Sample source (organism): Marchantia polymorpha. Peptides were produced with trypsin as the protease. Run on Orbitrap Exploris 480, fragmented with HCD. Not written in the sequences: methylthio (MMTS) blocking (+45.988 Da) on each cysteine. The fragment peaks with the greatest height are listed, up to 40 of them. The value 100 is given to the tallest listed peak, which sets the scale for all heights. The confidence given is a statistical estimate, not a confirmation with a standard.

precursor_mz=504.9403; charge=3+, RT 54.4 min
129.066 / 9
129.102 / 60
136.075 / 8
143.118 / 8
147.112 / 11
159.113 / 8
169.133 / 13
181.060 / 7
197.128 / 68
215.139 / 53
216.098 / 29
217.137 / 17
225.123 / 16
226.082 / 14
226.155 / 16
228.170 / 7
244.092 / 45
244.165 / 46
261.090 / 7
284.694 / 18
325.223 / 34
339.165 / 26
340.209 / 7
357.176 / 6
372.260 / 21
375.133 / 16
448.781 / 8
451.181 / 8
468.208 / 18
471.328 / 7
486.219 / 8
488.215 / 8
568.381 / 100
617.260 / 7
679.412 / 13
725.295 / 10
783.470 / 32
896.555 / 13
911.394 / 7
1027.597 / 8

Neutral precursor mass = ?
1511.799 Da, obtained as 3 × (m/z − 1.00728).

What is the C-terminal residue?
Lysine, written K.

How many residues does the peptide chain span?
13 residues.

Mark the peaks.
147.112	y1
244.165	y2
372.260	y3
471.328	y4
568.381	y5
284.694	y5^2
783.470	y7
896.555	y8
448.781	y8^2
1027.597	y9
357.176	b3
486.219	b4
617.260	b5
129.102	y1-18
226.155	y2-18
679.412	y6-17
340.209	y6-17^2
225.123	b2-18
339.165	b3-18
468.208	b4-18
215.139	a2
169.133	internal PV-28
197.128	internal PV
216.098	internal SQ
226.082	internal NE-18
228.170	internal VK
244.092	internal NE
261.090	internal EM
325.223	internal PVK
375.133	internal NEM
488.215	internal LNEM

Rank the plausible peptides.
ELNEMLSQPVKPK
Chance of being right: 98%
Alternative assignments: none found

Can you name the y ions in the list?
y1, y2, y3, y4, y5, y7, y8 and y9.

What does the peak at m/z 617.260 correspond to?
The peak at m/z 617.260 is b5: the first 5 residues (ELNEM), charge 1+.